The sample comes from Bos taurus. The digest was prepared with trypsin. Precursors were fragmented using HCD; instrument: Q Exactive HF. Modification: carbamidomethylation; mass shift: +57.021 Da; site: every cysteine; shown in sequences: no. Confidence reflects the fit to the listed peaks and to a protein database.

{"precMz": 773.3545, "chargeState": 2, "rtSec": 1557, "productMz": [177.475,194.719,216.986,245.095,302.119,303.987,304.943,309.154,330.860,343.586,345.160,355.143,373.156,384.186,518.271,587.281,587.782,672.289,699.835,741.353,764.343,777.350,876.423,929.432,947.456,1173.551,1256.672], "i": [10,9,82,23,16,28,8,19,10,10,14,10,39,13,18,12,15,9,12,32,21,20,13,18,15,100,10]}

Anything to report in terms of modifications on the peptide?
Yes, specifically oxidation on M1.

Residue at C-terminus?
R = arginine.

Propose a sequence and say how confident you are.
M[Oxidation]PGAPEAVSGDGAGASR
Certainty: very strong

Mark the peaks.
| m/z | ion |
|---|---|
| 518.27 | y6 |
| 777.35 | y9 |
| 876.42 | y10 |
| 947.46 | y11 |
| 1173.55 | y13 |
| 587.28 | y13^2+ |
| 699.84 | y16^2+ |
| 245.10 | b2 |
| 302.12 | b3 |
| 373.16 | b4 |
| 309.15 | b4-64 |
| 355.14 | b4-18 |
| 345.16 | a4 |
| 741.35 | precursor-64^2+ |
| 764.34 | precursor-18^2+ |
| 587.78 | y13^2+ isotope |